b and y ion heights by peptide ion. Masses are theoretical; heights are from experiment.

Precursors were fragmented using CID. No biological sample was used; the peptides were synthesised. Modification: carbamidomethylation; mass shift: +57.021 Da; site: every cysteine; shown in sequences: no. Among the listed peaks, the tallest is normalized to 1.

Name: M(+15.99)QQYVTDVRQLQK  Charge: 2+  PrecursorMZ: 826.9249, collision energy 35
275.171 -> 0.05 y2
276.101 -> 0.05 b2
388.255 -> 0.06 y3
404.160 -> 0.16 b3
494.283 -> 0.06 y8++
516.314 -> 0.05 y4
567.223 -> 0.26 b4
625.349 -> 0.13 y10++
633.301 -> 0.03 b10++
666.292 -> 0.19 b5
672.415 -> 0.28 y5
689.378 -> 0.28 y11++
689.843 -> 0.28 b11++
753.407 -> 0.32 y12++
753.872 -> 0.32 b12++
767.339 -> 0.13 b6
771.484 -> 1.00 y6
882.366 -> 0.30 b7
886.510 -> 0.27 y7
981.435 -> 0.07 b8
987.558 -> 0.47 y8
1086.627 -> 0.25 y9
1137.536 -> 0.07 b9
1249.690 -> 0.43 y10
1265.594 -> 0.05 b10
1377.749 -> 0.09 y11
1378.678 -> 0.26 b11
1505.807 -> 0.05 y12
1506.737 -> 0.07 b12

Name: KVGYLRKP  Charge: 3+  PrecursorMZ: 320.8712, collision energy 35
116.071 -> 0.08 y1
200.637 -> 0.01 y3++
228.171 -> 0.01 b2
244.166 -> 0.01 y2
257.179 -> 0.01 y4++
285.192 -> 0.01 b3
338.711 -> 0.02 y5++
359.224 -> 0.01 b6++
367.221 -> 0.35 y6++
400.267 -> 0.02 y3
416.756 -> 1.00 y7++
448.255 -> 0.01 b4
513.351 -> 0.02 y4
561.340 -> 0.01 b5
676.414 -> 0.01 y5
717.441 -> 0.01 b6
733.436 -> 0.01 y6

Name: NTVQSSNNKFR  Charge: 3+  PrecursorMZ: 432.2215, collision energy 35
175.119 -> 0.01 y1
216.098 -> 0.05 b2
282.666 -> 0.01 y4++
315.166 -> 0.02 b3
322.187 -> 0.01 y2
339.688 -> 0.01 y5++
383.204 -> 0.01 y6++
426.720 -> 1.00 y7++
443.225 -> 0.01 b4
450.282 -> 0.01 y3
487.239 -> 0.01 b9++
490.749 -> 0.20 y8++
530.257 -> 0.01 b5
540.283 -> 0.42 y9++
560.773 -> 0.01 b10++
564.325 -> 0.01 y4
590.807 -> 0.03 y10++
731.332 -> 0.01 b7
765.400 -> 0.01 y6
852.432 -> 0.01 y7
980.491 -> 0.01 y8

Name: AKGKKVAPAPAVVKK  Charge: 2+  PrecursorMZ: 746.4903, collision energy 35
257.161 -> 0.03 b3
275.208 -> 0.03 y2
374.276 -> 0.13 y3
385.256 -> 0.21 b4
426.277 -> 0.02 b9++
473.345 -> 0.04 y4
474.803 -> 0.04 b10++
510.322 -> 0.03 b11++
513.351 -> 0.23 b5
554.366 -> 0.11 y11++
559.856 -> 0.38 b12++
609.390 -> 0.97 b13++
612.419 -> 0.40 b6
618.414 -> 0.15 y12++
641.434 -> 0.10 y6
646.924 -> 0.24 y13++
673.438 -> 0.83 b14++
683.456 -> 1.00 b7
710.972 -> 0.10 y14++
780.509 -> 0.02 b8
809.524 -> 0.93 y8
851.546 -> 0.25 b9
880.561 -> 0.92 y9
979.630 -> 0.78 y10
1019.636 -> 0.13 b11
1107.725 -> 0.60 y11
1118.704 -> 0.36 b12
1217.773 -> 0.33 b13
1292.841 -> 0.02 y13
1345.868 -> 0.01 b14

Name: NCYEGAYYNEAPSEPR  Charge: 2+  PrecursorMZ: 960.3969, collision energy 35
272.172 -> 0.04 y2
275.081 -> 0.01 b2
401.214 -> 0.02 y3
438.144 -> 0.06 b3
450.215 -> 0.01 y8++
488.246 -> 0.01 y4
531.746 -> 0.01 y9++
567.187 -> 0.07 b4
585.299 -> 1.00 y5
613.278 -> 0.01 y10++
624.208 -> 0.01 b5
648.796 -> 0.01 y11++
656.336 -> 0.29 y6
677.307 -> 0.02 y12++
695.245 -> 0.09 b6
741.828 -> 0.02 y13++
785.379 -> 0.10 y7
823.360 -> 0.04 y14++
858.309 -> 0.09 b7
899.422 -> 0.26 y8
903.375 -> 0.04 y15++
1021.372 -> 0.08 b8
1062.485 -> 0.37 y9
1135.415 -> 0.04 b9
1225.548 -> 0.34 y10
1264.458 -> 0.19 b10
1296.585 -> 0.06 y11
1335.495 -> 0.57 b11
1353.607 -> 0.26 y12
1432.547 -> 0.01 b12
1482.650 -> 0.09 y13
1519.579 -> 0.02 b13
1645.713 -> 0.08 y14
1648.622 -> 0.14 b14
1745.675 -> 0.01 b15

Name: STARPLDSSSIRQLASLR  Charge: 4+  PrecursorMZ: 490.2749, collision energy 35
175.119 -> 0.04 y1
188.121 -> 0.01 y3++
189.087 -> 0.30 b2
223.640 -> 0.02 y4++
257.143 -> 0.03 b5++
260.124 -> 0.02 b3
280.182 -> 0.11 y5++
281.843 -> 0.02 y7+++
288.203 -> 0.04 y2
313.685 -> 0.08 b6++
319.538 -> 0.03 y8+++
344.211 -> 0.03 y6++
348.549 -> 0.10 y9+++
371.198 -> 0.18 b7++
375.235 -> 0.20 y3
377.560 -> 0.24 y10+++
406.570 -> 0.21 y11+++
414.714 -> 0.15 b8++
416.225 -> 0.09 b4
422.262 -> 0.17 y7++
424.562 -> 0.04 b12+++
444.913 -> 0.09 y12+++
446.272 -> 0.32 y4
458.230 -> 0.26 b9++
467.248 -> 0.22 b13+++
478.804 -> 1.00 y8++
501.746 -> 0.04 b10++
504.942 -> 0.04 b14+++
513.278 -> 0.03 b5
514.958 -> 0.08 y14+++
522.320 -> 0.90 y9++
528.622 -> 0.08 b15+++
557.632 -> 0.16 b16+++
558.288 -> 0.16 b11++
559.356 -> 0.07 y5
565.836 -> 0.60 y10++
566.992 -> 0.62 y15+++
595.327 -> 0.05 b17+++
609.352 -> 0.83 y11++
624.353 -> 0.32 y17+++
626.362 -> 0.08 b6
636.339 -> 0.05 b12++
666.865 -> 0.21 y12++
687.415 -> 0.06 y6
700.368 -> 0.16 b13++
723.407 -> 0.04 y13++
741.389 -> 0.10 b7
756.910 -> 0.02 b14++
771.934 -> 0.05 y14++
792.429 -> 0.04 b15++
828.421 -> 0.03 b8
835.945 -> 0.01 b16++
843.516 -> 0.01 y7
849.984 -> 0.01 y15++
892.487 -> 0.01 b17++
915.453 -> 0.02 b9
956.600 -> 0.01 y8
1002.485 -> 0.01 b10
1043.632 -> 0.01 y9
1115.569 -> 0.01 b11

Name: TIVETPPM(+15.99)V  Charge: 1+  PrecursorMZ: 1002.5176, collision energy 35
362.174 -> 0.06 y3
443.250 -> 0.01 b4
459.227 -> 1.00 y4
544.298 -> 0.01 b5
560.275 -> 0.27 y5
641.350 -> 0.03 b6
689.317 -> 0.11 y6
788.386 -> 0.09 y7
885.439 -> 0.09 b8
901.470 -> 0.01 y8

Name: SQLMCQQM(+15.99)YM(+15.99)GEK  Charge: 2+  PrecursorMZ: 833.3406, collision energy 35
276.155 -> 0.03 y2
329.182 -> 0.14 b3
333.177 -> 0.16 y3
460.222 -> 0.04 b4
480.212 -> 0.13 y4
523.718 -> 0.01 y8++
603.733 -> 0.06 y9++
620.253 -> 0.03 b5
643.276 -> 0.30 y5
669.253 -> 0.18 y10++
725.795 -> 1.00 y11++
748.312 -> 0.04 b6
789.825 -> 0.05 y12++
790.311 -> 0.11 y6
876.370 -> 0.04 b7
918.370 -> 0.09 y7
1023.406 -> 0.11 b8
1046.428 -> 0.09 y8
1186.469 -> 0.10 b9
1206.459 -> 0.27 y9
1333.504 -> 0.19 b10
1337.499 -> 0.32 y10
1390.526 -> 0.02 b11
1450.583 -> 0.16 y11
1519.568 -> 0.15 b12

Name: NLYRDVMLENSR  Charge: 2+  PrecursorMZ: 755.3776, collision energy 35
228.134 -> 0.03 b2
262.151 -> 0.05 y2
375.184 -> 0.01 y6++
376.194 -> 0.49 y3
381.201 -> 0.02 b6++
391.198 -> 0.11 b3
446.721 -> 0.01 b7++
503.263 -> 0.03 b8++
505.237 -> 0.21 y4
547.299 -> 0.18 b4
560.282 -> 0.11 y9++
567.784 -> 0.06 b9++
618.321 -> 0.30 y5
641.814 -> 0.19 y10++
662.326 -> 0.88 b5
668.322 -> 0.10 b11++
698.356 -> 0.21 y11++
749.361 -> 0.43 y6
761.394 -> 0.10 b6
848.429 -> 0.99 y7
892.435 -> 0.35 b7
963.456 -> 0.77 y8
1005.519 -> 0.51 b8
1119.557 -> 0.04 y9
1134.561 -> 1.00 b9
1248.604 -> 0.18 b10
1282.621 -> 0.03 y10
1335.636 -> 0.19 b11

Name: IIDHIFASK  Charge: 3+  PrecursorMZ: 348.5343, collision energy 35
147.113 -> 0.01 y1
153.095 -> 0.01 y3++
227.175 -> 0.10 b2
234.145 -> 0.01 y2
240.134 -> 0.01 b4++
283.171 -> 0.06 y5++
296.676 -> 0.03 b5++
305.182 -> 0.03 y3
342.202 -> 0.01 b3
351.700 -> 0.01 y6++
370.211 -> 0.01 b6++
405.729 -> 0.01 b7++
409.214 -> 1.00 y7++
449.245 -> 0.01 b8++
452.250 -> 0.07 y4
465.756 -> 0.58 y8++
479.261 -> 0.05 b4
565.334 -> 0.02 y5
592.345 -> 0.01 b5
702.393 -> 0.01 y6
739.414 -> 0.01 b6
810.451 -> 0.01 b7
817.420 -> 0.01 y7

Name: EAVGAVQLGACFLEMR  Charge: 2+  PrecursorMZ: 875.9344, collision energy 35
300.155 -> 0.01 b3
306.159 -> 0.06 y2
357.177 -> 0.02 b4
428.214 -> 0.06 b5
435.202 -> 0.14 y3
492.225 -> 0.01 y8++
527.282 -> 0.30 b6
548.286 -> 0.08 y4
655.341 -> 0.09 b7
662.331 -> 0.06 y11++
695.354 -> 0.16 y5
726.360 -> 0.13 y13++
768.425 -> 0.37 b8
775.895 -> 0.20 y14++
811.413 -> 0.10 y15++
825.446 -> 0.13 b9
855.385 -> 0.29 y6
896.484 -> 0.08 b10
926.422 -> 0.23 y7
983.444 -> 1.00 y8
1056.514 -> 0.05 b11
1096.528 -> 0.38 y9
1203.583 -> 0.05 b12
1224.586 -> 0.55 y10
1316.667 -> 0.12 b13
1323.655 -> 0.18 y11
1394.692 -> 0.05 y12
1445.709 -> 0.06 b14
1451.713 -> 0.04 y13
1550.782 -> 0.01 y14
1576.750 -> 0.05 b15
1621.819 -> 0.01 y15

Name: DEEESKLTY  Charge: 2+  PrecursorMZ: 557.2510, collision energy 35
182.081 -> 0.38 y1
245.077 -> 0.26 b2
283.129 -> 0.31 y2
306.174 -> 0.01 y5++
374.119 -> 0.14 b3
396.213 -> 0.08 y3
416.190 -> 0.02 b7++
435.216 -> 0.08 y7++
466.714 -> 0.38 b8++
499.737 -> 0.02 y8++
503.162 -> 0.15 b4
524.308 -> 0.12 y4
590.194 -> 0.09 b5
611.340 -> 0.25 y5
718.289 -> 0.14 b6
740.383 -> 0.25 y6
831.373 -> 0.40 b7
869.425 -> 0.38 y7
932.421 -> 1.00 b8